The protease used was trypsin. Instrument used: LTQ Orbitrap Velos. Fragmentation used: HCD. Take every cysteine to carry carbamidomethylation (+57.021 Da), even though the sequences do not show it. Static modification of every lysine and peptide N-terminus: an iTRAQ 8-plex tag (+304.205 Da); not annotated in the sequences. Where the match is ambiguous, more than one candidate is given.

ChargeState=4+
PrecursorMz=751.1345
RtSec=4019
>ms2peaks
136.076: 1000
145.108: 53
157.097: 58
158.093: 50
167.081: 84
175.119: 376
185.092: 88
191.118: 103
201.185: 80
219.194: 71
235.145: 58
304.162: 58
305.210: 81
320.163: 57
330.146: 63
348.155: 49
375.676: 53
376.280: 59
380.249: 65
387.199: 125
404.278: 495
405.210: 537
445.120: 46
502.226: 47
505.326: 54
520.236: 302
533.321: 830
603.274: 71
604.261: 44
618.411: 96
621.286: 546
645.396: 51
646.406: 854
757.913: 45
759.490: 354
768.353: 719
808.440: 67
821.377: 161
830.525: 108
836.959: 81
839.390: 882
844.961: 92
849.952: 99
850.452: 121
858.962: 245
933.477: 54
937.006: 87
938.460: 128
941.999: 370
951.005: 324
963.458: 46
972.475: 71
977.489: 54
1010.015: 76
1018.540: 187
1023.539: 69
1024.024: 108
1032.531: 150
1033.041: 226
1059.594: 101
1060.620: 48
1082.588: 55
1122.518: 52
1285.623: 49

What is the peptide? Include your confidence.
VEIIANDQGNRTTPSYVAFTDTER - very high, 99%

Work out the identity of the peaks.
imm(Y) = 136.076, int(PS-CO) = 157.097, y1-NH3 = 158.093, int(PS-H2O) = 167.081, y1 = 175.119, int(PS) = 185.092, y2 = 304.162, cleaved tag = 305.210, int(AFT) = 320.163, int(PSY-H2O) = 330.146, int(PSY) = 348.155, y6-H2O^2 = 375.676, a1 = 376.280, y3-H2O = 387.199, b1 = 404.278, y3 = 405.210, y4-H2O = 502.226, a2 = 505.326, y4 = 520.236, b2 = 533.321, y5-H2O = 603.274, y5-NH3 = 604.261, a3 = 618.411, y5 = 621.286, b3 = 646.406, b11^2 = 757.913, b4 = 759.490, y6 = 768.353, b12^2 = 808.440, y7-H2O = 821.377, b5 = 830.525, y7 = 839.390, b13-H2O^2 = 849.952, b13-NH3^2 = 850.452, b13^2 = 858.962, y8 = 938.460, b15-H2O^2 = 941.999, b15^2 = 951.005, y17-NH3^2 = 963.458, b16-H2O^2 = 1023.539, b16-NH3^2 = 1024.024, b16^2 = 1032.531, b16^2 M+1 = 1033.041, b7 = 1059.594, y11 = 1285.623

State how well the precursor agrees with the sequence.
The error is -0.2 ppm relative to the theoretical m/z of 751.1347.

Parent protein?
Heat shock 70 kDa protein 1B (Hspa1b, P0DMW1, Rattus norvegicus), residues 26 to 49; number of other genes with the same peptide: 6.

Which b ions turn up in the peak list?
b1, b2, b3, b4, b5, b7, b11, b12, b13, b15 and b16.